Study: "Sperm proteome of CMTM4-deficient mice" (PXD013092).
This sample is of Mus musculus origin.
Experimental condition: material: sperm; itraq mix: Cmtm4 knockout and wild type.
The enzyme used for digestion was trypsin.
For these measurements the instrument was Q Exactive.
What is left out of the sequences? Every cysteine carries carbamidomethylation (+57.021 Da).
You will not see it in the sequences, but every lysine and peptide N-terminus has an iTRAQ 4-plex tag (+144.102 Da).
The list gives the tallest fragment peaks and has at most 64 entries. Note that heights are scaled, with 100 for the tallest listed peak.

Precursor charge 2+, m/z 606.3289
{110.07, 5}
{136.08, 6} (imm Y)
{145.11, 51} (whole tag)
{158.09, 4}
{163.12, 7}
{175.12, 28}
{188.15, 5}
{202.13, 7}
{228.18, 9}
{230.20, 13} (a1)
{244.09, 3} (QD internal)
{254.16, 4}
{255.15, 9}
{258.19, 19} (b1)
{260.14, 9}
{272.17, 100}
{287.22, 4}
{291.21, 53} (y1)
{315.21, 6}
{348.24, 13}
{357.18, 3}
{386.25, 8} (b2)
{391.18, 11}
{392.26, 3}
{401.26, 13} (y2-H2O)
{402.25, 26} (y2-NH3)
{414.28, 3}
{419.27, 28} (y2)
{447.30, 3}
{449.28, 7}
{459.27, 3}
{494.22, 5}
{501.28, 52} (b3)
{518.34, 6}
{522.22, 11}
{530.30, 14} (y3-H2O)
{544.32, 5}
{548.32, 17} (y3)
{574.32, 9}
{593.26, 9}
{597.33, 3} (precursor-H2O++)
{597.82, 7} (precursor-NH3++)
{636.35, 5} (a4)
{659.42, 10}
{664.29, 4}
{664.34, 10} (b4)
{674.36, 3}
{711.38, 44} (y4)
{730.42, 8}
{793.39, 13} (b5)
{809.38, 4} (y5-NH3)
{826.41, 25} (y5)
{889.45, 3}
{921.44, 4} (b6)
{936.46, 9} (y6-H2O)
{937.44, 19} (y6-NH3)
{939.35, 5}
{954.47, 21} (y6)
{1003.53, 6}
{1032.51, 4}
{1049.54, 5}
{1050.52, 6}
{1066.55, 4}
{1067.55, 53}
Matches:
* LQDYEQK - firm
Chemical formula: C48[13C]6H86N12[15N]2O17 | Backbone bonds with an ion: 6 of 6 | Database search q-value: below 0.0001 | From protein: Ezrin (Ezr, P26040) | Location: 351-357 | Protein's organism: Mus musculus | Observed mass: 1210.643 Da | Stretches of unproven order: none